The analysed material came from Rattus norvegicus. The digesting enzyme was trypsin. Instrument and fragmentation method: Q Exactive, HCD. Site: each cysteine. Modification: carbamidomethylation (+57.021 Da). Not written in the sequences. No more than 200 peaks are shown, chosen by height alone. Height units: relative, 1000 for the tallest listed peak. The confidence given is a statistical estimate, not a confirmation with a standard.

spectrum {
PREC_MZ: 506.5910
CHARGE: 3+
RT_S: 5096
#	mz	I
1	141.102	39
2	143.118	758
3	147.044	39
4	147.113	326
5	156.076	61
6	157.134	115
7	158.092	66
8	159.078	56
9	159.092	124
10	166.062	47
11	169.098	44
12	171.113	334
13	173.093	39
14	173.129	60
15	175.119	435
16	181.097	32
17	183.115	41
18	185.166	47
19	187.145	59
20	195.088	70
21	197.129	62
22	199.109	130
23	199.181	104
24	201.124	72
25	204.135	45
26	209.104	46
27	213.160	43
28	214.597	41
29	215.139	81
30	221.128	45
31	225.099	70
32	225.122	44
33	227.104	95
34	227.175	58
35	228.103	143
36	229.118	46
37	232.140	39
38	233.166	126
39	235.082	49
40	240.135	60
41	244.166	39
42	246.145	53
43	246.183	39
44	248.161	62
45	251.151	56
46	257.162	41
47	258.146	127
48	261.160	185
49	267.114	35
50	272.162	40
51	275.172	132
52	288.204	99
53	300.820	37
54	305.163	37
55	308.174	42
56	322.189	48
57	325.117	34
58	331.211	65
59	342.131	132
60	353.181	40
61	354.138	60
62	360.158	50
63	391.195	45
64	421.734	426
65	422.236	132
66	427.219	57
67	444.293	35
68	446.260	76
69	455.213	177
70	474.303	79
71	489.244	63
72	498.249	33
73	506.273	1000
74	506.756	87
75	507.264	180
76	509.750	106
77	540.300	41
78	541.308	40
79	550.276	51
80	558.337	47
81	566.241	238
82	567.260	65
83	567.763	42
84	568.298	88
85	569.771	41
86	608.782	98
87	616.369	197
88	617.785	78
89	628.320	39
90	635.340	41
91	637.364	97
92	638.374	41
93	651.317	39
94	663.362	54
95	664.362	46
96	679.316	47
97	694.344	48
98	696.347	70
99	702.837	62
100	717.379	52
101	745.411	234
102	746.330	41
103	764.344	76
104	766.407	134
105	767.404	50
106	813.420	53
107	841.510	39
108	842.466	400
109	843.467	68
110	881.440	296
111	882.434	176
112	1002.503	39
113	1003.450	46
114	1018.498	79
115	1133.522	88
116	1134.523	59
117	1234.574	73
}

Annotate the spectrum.
175.119: y1 +R; 474.303: y4 +SLV; 637.364: y5 +Y; 766.407: y6 +E; 881.440: y7 +D; 1018.498: y8 +H; 509.750: y8²⁺; 1133.522: y9 +N(+0.98); 567.260: y9²⁺; 1234.574: y10 +T; 617.785: y10²⁺; 702.837: y12²⁺ +GI; 171.113: b2 +IG; 566.241: b10²⁺; 158.092: y1-NH3; 257.162: y2-NH3; 608.782: y10-H2O²⁺; 143.118: a2; 272.162: int GIT; 354.138: int TN(+0.98)H; 567.763: y9²⁺ 13C; 767.404: y6 13C; 1134.523: y9 13C

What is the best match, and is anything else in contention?
IGITN(+0.98)HDEYSLVR [99%]

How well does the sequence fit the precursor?
m/z (calc) = 506.5913; error = -0.7 ppm.